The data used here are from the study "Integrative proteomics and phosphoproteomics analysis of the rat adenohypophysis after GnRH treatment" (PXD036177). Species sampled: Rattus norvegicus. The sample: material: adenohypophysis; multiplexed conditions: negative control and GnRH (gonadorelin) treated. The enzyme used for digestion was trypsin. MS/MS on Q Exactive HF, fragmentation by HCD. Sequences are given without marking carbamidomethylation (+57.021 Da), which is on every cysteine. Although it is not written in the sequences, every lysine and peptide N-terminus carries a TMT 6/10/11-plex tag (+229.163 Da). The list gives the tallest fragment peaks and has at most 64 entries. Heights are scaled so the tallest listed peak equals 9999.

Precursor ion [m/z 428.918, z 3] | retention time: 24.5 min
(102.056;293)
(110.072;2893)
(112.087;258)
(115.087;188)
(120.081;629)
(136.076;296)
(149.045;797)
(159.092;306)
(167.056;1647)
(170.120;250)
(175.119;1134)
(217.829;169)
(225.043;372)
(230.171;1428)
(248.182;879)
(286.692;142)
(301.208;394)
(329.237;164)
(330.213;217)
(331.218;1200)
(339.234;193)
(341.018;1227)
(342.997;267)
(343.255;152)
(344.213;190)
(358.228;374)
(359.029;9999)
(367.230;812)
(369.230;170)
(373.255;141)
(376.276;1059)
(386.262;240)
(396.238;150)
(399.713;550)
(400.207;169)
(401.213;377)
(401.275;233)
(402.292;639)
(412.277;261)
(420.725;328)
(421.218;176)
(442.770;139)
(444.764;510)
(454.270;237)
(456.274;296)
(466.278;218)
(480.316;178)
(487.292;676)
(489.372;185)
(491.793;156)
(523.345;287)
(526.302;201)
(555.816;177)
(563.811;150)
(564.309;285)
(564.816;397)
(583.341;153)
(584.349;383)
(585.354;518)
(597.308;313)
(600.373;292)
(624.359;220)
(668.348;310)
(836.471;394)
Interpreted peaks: 102.056 (immonium E), 112.087 (immonium R-NH3), 159.092 (immonium W), 175.119 (y1), 230.171 (cleaved tag), 301.208 (b1), 401.213 (y3), 442.770 (b6²⁺), 487.292 (b2), 555.816 (b8²⁺), 597.308 (y5-NH3), 600.373 (b3), 668.348 (y6-NH3)
Shortlist:
1) AWLAGRPER (prob. 0.90)
Molecular formula: C55[13C]4H94N17[15N]O14; Calculated monoisotopic mass: 1283.7301 Da; Protein's organism: Rattus norvegicus; Precursor neutral mass: 1283.732 Da